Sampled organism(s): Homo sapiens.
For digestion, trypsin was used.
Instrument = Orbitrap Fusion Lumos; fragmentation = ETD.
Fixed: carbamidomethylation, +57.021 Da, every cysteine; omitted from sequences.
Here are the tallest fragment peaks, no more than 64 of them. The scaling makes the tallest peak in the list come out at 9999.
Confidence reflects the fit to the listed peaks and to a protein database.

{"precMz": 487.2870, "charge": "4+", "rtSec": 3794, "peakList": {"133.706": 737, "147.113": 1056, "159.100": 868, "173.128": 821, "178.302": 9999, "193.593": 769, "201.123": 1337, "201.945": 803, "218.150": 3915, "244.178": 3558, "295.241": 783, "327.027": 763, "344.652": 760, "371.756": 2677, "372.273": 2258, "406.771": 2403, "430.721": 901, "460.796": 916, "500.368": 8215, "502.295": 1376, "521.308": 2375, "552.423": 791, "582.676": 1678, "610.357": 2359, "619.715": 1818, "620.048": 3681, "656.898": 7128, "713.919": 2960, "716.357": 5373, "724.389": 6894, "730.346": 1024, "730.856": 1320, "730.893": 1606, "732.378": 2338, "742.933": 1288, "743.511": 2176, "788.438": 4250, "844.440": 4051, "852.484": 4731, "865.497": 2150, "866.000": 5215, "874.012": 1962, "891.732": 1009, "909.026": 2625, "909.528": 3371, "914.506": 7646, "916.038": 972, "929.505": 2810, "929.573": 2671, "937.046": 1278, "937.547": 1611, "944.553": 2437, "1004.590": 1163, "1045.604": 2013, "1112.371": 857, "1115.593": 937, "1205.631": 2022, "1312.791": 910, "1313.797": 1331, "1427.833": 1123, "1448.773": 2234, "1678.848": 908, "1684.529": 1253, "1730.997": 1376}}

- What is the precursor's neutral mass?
  Computed: 1945.119 Da. Method: (m/z − 1.00728) × 4.

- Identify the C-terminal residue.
  The residue is lysine (K).

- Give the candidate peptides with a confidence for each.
  TVFVGNLPVTCNKKKLK, secure

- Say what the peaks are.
  147.113 (y1), 218.150 (c2), 244.178 (z2), 371.756 (z6^2+), 372.273 (z3), 500.368 (z4), 502.295 (z8^2+), 521.308 (c5), 610.357 (z16^3+), 656.898 (z11^2+), 713.919 (z12^2+), 724.389 (c13^2+), 743.511 (z6+H), 788.438 (c14^2+), 852.484 (c15^2+), 865.497 (z15^2+), 909.026 (c16^2+), 909.528 (c16^2+ isotope), 944.553 (c9), 1004.590 (z8+H), 1045.604 (c10), 1205.631 (c11), 1312.791 (z11), 1313.797 (z11+H), 1427.833 (z12+H), 1730.997 (z15+H)

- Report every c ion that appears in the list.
  c2, c5, c9, c10, c11, c13, c14, c15 and c16.

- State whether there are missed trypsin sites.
  3 left uncut: after K13, K14 and K15.

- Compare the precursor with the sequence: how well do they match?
  The theoretical value, m/z 487.2868, yields a relative error of +0.3 ppm.